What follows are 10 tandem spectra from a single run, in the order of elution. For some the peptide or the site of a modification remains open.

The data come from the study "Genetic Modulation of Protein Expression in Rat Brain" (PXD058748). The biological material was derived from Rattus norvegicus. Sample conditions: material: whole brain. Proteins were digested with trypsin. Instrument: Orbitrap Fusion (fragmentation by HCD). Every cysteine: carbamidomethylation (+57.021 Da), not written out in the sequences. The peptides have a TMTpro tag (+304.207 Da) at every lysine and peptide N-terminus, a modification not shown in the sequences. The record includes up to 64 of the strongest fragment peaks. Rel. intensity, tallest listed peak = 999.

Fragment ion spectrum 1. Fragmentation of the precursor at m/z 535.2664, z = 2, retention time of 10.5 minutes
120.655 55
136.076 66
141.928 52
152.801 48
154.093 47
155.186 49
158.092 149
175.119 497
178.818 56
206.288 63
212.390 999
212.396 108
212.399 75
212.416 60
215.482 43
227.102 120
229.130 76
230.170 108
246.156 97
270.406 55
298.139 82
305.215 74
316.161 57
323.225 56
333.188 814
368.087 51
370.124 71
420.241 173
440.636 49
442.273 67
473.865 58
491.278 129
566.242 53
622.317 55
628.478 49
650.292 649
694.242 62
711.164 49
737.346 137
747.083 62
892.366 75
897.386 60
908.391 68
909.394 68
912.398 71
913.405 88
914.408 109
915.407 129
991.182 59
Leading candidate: DAMDSAR, 0.90
Cleavages seen: 6 of 6
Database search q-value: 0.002
Protein's organism: Rattus norvegicus
Assigned peaks:
158.09  y1-NH3
175.12  y1
229.13  y2-NH3
246.16  y2
305.22  tag ion
316.16  y3-NH3
333.19  y3
420.24  b1
491.28  b2
622.32  b3
650.29  y6
737.35  b4

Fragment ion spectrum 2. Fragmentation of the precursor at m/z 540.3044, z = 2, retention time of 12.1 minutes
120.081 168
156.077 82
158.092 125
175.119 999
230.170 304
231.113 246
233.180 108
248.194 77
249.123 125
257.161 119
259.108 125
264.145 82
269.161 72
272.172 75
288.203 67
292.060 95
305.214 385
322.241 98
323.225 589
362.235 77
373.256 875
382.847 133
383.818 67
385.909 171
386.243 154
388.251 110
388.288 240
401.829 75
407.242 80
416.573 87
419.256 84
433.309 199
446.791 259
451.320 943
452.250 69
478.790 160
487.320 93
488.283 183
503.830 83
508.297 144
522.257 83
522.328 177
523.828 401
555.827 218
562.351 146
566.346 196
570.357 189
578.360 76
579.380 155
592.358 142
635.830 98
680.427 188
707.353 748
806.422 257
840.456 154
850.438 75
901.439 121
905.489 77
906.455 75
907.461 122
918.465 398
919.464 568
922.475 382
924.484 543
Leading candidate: SAEDVVR, 0.35
Assigned peaks:
158.09  y1-NH3
175.12  y1
257.16  y2-NH3
305.21  tag ion
373.26  y3
488.28  y4
707.35  b4
806.42  b5
905.49  b6

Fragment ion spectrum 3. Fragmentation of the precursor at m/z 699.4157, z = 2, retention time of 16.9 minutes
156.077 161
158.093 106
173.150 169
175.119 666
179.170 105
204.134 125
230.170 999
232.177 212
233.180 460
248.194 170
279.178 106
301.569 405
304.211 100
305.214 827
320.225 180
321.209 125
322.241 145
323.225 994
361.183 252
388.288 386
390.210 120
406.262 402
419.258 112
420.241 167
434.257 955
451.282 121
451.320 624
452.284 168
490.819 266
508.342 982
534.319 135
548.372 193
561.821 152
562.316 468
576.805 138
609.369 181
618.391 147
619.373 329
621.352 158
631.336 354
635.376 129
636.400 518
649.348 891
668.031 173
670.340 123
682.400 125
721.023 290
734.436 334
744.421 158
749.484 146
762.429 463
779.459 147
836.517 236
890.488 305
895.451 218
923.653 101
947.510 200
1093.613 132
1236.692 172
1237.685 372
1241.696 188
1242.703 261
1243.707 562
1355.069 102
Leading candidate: QESLQGK, 0.75
Assigned peaks:
305.21  tag ion
451.32  y1
508.34  y2
534.32  a2
562.32  b2
618.39  y3-H2O
619.37  y3-NH3
621.35  a3
631.34  b3-H2O
636.40  y3
649.35  b3
734.44  a4
744.42  b4-H2O
749.48  y4
762.43  b4
836.52  y5
890.49  b5
947.51  b6

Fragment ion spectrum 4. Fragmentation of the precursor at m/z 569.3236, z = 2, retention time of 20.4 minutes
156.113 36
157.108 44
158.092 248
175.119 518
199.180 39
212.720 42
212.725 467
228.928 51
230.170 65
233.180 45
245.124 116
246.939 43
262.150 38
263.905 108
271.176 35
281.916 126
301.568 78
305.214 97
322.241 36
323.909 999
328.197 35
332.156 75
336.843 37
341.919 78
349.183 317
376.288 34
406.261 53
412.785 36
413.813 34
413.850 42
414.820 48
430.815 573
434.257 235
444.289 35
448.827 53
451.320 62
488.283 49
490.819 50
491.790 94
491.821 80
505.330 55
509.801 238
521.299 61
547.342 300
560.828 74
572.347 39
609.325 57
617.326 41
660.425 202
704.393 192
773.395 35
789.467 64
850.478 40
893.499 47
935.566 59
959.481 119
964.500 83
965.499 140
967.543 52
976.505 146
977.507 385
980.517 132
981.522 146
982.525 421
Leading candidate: ELIESSR, 0.99
Cleavages seen: 6 of 6
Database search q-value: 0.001
Protein's organism: Rattus norvegicus
Assigned peaks:
157.11  y1-H2O
158.09  y1-NH3
175.12  y1
245.12  y2-NH3
262.15  y2
305.21  tag ion
332.16  y3-NH3
349.18  y3
406.26  a1
434.26  b1
547.34  b2
660.43  b3
704.39  y6
789.47  b4

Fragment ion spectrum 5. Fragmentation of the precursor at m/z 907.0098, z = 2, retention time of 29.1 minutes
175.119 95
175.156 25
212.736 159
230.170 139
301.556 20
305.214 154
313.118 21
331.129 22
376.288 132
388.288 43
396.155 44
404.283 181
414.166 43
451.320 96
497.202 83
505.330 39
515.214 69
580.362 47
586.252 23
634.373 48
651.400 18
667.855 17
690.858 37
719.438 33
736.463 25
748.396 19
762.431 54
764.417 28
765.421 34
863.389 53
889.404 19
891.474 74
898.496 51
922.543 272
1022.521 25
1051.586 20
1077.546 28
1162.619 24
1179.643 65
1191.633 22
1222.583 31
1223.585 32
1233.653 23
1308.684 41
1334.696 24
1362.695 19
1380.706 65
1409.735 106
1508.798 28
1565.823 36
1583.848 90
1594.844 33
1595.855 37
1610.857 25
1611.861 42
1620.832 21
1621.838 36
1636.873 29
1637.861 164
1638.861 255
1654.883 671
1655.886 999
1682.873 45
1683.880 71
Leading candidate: VTEQEWREK, 0.99
Cleavages seen: 8 of 8
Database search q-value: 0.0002
Protein's organism: Rattus norvegicus
Assigned peaks:
305.21  tag ion
376.29  a1
404.28  b1
451.32  y1
505.33  b2
580.36  y2
634.37  b3
719.44  y3-NH3
736.46  y3
762.43  b4
891.47  b5
898.50  precursor-NH3^2
922.54  y4
1051.59  y5
1077.55  b6
1162.62  y6-NH3
1179.64  y6
1233.65  b7
1308.68  y7
1334.70  a8
1362.70  b8
1409.74  y8

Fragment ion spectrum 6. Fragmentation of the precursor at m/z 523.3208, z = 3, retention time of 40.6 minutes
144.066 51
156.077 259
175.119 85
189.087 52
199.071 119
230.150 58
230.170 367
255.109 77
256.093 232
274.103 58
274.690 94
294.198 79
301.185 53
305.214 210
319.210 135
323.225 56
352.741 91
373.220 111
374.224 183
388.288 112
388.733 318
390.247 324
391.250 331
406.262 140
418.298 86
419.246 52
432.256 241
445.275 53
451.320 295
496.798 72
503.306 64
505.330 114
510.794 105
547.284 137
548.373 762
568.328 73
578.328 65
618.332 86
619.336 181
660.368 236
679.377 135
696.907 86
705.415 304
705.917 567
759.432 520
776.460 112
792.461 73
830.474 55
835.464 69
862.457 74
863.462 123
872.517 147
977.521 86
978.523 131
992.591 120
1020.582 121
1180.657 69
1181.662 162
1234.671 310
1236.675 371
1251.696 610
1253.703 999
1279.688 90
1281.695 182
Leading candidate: TVRDLMPK, 0.85
Cleavages seen: 6 of 7
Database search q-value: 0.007
Protein's organism: Rattus norvegicus
Assigned peaks:
274.69  y2^2
305.21  tag ion
388.73  b4^2
406.26  b1
445.28  b5^2
451.32  y1
505.33  b2
510.79  b6^2
548.37  y2
759.43  b4-NH3
776.46  b4
872.52  b5-NH3
992.59  a6
1020.58  b6

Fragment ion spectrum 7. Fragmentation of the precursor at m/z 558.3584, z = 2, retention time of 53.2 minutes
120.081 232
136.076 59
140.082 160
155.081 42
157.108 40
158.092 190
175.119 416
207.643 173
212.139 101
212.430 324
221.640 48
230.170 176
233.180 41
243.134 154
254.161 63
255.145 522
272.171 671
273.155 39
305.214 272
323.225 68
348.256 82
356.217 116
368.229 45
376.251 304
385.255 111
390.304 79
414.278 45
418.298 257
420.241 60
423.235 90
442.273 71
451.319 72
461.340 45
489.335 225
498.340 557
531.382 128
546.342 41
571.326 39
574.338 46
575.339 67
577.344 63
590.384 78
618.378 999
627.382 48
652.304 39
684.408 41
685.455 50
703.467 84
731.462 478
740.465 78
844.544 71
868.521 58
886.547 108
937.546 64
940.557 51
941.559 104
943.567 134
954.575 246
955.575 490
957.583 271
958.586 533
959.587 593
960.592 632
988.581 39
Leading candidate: ALEIIPR, 0.90
Cleavages seen: 6 of 6
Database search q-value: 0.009
Protein's organism: Rattus norvegicus
Assigned peaks:
157.11  y1-H2O
158.09  y1-NH3
175.12  y1
243.13  internal LE
254.16  y2-H2O
255.15  y2-NH3
272.17  y2
305.21  tag ion
348.26  a1
356.22  internal LEI
368.23  y3-NH3
376.25  b1
385.26  y3
461.34  a2
489.34  b2
498.34  y4
590.38  a3
618.38  b3
627.38  y5
703.47  a4
731.46  b4
740.47  y6
844.54  b5

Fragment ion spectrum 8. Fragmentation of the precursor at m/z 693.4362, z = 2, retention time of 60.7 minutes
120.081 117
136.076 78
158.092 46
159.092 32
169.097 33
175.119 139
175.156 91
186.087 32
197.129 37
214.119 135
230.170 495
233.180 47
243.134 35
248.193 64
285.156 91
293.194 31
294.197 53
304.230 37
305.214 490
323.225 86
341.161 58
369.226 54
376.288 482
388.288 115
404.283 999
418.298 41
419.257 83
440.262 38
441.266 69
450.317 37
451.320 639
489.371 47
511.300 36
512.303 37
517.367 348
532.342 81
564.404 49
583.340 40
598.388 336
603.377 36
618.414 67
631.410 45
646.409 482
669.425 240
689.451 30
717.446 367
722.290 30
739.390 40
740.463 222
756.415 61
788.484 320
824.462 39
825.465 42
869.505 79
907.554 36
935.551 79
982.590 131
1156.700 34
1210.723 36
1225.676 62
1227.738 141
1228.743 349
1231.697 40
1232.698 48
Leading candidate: VIEAAFK, 0.25; alternatively VIAEAFK, 0.10; alternatively VLAEAFK, 0.10
Assigned peaks (first sequence):
120.08  imm(F)
243.13  internal IE
305.21  tag ion
376.29  a1
404.28  b1
451.32  y1
489.37  a2
517.37  b2
598.39  y2
618.41  a3
646.41  b3
669.43  y3
689.45  a4
717.45  b4
740.46  y4
788.48  b5
869.51  y5
907.55  a6
935.55  b6
982.59  y6

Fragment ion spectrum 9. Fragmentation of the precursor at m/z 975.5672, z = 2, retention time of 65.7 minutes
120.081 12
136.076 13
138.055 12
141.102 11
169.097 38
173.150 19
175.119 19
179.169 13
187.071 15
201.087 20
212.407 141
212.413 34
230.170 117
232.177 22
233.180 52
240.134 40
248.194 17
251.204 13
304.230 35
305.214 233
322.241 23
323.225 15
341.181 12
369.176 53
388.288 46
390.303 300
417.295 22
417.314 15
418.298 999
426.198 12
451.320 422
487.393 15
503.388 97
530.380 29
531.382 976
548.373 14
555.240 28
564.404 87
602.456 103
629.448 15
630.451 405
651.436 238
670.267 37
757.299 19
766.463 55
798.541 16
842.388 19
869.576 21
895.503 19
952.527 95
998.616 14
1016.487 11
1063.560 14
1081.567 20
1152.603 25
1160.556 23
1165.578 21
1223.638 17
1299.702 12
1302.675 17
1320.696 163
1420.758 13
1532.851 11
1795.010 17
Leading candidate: LLVPAAEGEDSLK, 0.90
Cleavages seen: 12 of 12
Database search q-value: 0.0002
Assigned peaks:
141.10  internal PA-CO
169.10  internal PA
187.07  internal EG
201.09  internal AE
240.13  internal PAA
305.21  tag ion
369.18  internal PAAE
390.30  a1
418.30  b1
426.20  internal PAAEG
451.32  y1
503.39  a2
531.38  b2
555.24  internal PAAEGE
564.40  y2
602.46  a3
630.45  b3
651.44  y3
766.46  y4
798.54  b5
869.58  b6
895.50  y5
952.53  y6
998.62  b7
1063.56  y7-H2O
1081.57  y7
1152.60  y8
1223.64  y9
1299.70  b10
1302.68  y10-H2O
1320.70  y10
1532.85  y12

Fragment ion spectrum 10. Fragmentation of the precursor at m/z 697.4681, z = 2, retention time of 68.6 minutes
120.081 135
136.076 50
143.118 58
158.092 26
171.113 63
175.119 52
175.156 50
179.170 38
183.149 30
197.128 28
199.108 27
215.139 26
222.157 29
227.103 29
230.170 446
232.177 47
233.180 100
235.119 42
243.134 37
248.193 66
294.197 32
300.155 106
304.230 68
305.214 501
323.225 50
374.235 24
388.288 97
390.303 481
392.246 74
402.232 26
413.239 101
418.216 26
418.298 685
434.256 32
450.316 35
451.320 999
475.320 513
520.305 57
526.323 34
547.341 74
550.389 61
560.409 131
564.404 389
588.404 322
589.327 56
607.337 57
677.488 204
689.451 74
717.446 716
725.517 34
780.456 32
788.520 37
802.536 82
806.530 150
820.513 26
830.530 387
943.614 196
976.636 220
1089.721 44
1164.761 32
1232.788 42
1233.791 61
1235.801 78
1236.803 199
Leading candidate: IGIEIIK, 0.85
Cleavages seen: 6 of 6
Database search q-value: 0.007
Assigned peaks:
143.12  internal GI-CO
171.11  internal GI
215.14  internal IE-CO
243.13  internal IE
300.16  internal GIE
305.21  tag ion
390.30  a1
413.24  internal GIEI
418.30  b1
451.32  y1
475.32  b2
560.41  a3
564.40  y2
588.40  b3
677.49  y3
689.45  a4
717.45  b4
788.52  y4-H2O
802.54  a5
806.53  y4
830.53  b5
943.61  b6
976.64  y6